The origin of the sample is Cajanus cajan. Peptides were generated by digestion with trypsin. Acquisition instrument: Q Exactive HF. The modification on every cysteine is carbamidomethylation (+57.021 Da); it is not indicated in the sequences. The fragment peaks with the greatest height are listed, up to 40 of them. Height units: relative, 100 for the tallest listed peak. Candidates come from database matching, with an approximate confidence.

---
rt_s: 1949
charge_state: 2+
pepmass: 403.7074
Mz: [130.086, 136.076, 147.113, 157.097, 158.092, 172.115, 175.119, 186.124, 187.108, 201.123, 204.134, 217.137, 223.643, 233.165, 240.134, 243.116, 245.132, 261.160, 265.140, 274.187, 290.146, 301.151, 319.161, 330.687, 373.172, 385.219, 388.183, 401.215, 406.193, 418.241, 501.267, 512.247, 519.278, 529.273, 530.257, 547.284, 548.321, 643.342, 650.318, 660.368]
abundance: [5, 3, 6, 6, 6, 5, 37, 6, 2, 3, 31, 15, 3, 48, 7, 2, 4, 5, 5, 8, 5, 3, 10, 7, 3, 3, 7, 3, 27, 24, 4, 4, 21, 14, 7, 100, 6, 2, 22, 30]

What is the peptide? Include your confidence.
GVMLSDGK
Probability correct: 0.99

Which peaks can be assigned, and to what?
130.09 y1-NH3
147.11 y1
157.10 b2
186.12 y2-H2O
187.11 y2-NH3
204.13 y2
301.15 y3-H2O
319.16 y3
373.17 internal LSDG
388.18 y4-H2O
406.19 y4
501.27 y5-H2O
519.28 y5
650.32 y6

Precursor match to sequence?
Calculation gives m/z 403.7075, hence an error of -0.2 ppm.

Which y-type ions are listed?
y1, y2, y3, y4, y5 and y6.

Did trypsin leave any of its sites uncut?
The peptide contains none.

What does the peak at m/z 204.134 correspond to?
What appears at m/z 204.134 is y2, namely the last 2 residues (GK), charge 1+.